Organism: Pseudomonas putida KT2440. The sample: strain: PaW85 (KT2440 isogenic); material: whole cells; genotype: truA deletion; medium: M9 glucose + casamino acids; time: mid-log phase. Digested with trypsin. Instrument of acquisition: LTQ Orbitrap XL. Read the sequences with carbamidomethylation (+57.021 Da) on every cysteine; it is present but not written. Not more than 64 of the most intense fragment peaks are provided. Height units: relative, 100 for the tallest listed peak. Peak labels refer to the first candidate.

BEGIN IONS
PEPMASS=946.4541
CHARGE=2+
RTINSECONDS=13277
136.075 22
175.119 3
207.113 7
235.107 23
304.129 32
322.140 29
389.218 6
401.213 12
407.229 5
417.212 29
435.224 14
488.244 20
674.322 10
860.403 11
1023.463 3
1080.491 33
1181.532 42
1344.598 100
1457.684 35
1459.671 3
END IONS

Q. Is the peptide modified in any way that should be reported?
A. None.

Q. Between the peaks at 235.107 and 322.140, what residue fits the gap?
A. Observed difference: 87.033. Matching residue: serine (S). Residue mass: 87.032.

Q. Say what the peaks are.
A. 136.075 -> Y immonium, 175.119 -> y1, 207.113 -> a2, 235.107 -> b2, 304.129 -> b3-H2O, 322.140 -> b3, 401.213 -> y3, 407.229 -> a4, 417.212 -> b4-H2O, 435.224 -> b4, 488.244 -> y4, 674.322 -> y5, 860.403 -> y6, 1023.463 -> y7, 1080.491 -> y8, 1181.532 -> y9, 1344.598 -> y10, 1457.684 -> y11

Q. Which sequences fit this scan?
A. YASLIYTGYWWSPER
Certainty: 99%

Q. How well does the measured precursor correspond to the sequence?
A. m/z calculated: 946.4543. Resulting error: -0.2 ppm.

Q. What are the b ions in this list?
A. b2, b3 and b4.

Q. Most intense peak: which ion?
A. m/z 1344.598, ion y10, the last 10 residues (YTGYWWSPER), charge 1+.